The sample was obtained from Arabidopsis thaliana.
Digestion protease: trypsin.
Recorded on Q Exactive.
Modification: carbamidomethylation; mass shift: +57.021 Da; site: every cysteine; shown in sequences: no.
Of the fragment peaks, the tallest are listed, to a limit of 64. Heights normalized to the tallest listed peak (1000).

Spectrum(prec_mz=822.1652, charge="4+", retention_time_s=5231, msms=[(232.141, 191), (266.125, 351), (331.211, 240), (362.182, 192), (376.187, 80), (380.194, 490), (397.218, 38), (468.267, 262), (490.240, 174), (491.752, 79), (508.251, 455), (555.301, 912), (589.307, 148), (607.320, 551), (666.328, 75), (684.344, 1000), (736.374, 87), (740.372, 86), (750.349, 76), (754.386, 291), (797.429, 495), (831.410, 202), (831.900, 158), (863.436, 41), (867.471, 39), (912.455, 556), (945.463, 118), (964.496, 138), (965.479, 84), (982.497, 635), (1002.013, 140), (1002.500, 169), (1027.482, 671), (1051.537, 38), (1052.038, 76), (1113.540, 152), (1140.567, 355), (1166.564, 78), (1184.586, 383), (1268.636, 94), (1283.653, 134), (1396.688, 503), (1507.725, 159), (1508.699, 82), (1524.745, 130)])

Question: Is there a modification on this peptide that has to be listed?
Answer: Modifications to report: none.

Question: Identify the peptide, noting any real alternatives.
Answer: ELHQVFLDMAVLVEHQGAQLDDIESHVGR [0.99]

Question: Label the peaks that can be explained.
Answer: {"232.141": "y(2)", "331.211": "y(3)", "468.267": "y(4)", "555.301": "y(5)", "684.344": "y(6)", "797.429": "y(7)", "912.455": "y(8)", "1027.482": "y(9)", "1140.567": "y(10)", "1268.636": "y(11)", "1396.688": "y(13)", "1524.745": "y(14)", "831.410": "y(15)++", "945.463": "y(17)++", "1002.013": "y(18)++", "1051.537": "y(19)++", "380.194": "b(3)", "508.251": "b(4)", "607.320": "b(5)", "754.386": "b(6)", "867.471": "b(7)", "982.497": "b(8)", "491.752": "b(8)++", "1113.540": "b(9)", "1184.586": "b(10)", "1283.653": "b(11)", "666.328": "y(6)-H2O", "1507.725": "y(14)-NH3", "362.182": "b(3)-H2O", "490.240": "b(4)-H2O", "589.307": "b(5)-H2O", "736.374": "b(6)-H2O", "964.496": "b(8)-H2O", "965.479": "b(8)-NH3", "1166.564": "b(10)-H2O", "266.125": "int. HQ", "376.187": "int. FLD", "1052.038": "y(19)++ isotope"}